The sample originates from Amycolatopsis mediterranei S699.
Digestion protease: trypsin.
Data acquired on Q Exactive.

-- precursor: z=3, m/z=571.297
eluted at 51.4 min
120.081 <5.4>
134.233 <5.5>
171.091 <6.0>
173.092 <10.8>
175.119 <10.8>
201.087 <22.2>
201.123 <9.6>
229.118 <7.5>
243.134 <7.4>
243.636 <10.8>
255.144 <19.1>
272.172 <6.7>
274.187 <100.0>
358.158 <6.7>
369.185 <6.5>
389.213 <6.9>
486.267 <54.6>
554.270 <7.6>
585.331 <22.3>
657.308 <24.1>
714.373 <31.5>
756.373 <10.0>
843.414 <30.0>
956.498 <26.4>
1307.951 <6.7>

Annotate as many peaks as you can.
- a2, 173.092
- y1, 175.119
- b2, 201.087
- EV-28 internal, 201.123
- EV internal, 229.118
- LE internal, 243.134
- y4^2, 243.636
- y2, 274.187
- EVE internal, 358.158
- y3, 389.213
- y4, 486.267
- y5, 585.331
- b6, 657.308
- y6, 714.373
- b7, 756.373
- y7, 843.414
- y8, 956.498

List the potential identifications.
AEVEDLVLEEVPDVR
Conf.: 99%

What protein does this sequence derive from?
AAA ATPase forming ring-shaped complexes (arc, A0A9R0NZF4), residues 190 to 204.

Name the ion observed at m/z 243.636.
m/z 243.636 = y4^2; the last 4 residues (PDVR), charge 2+.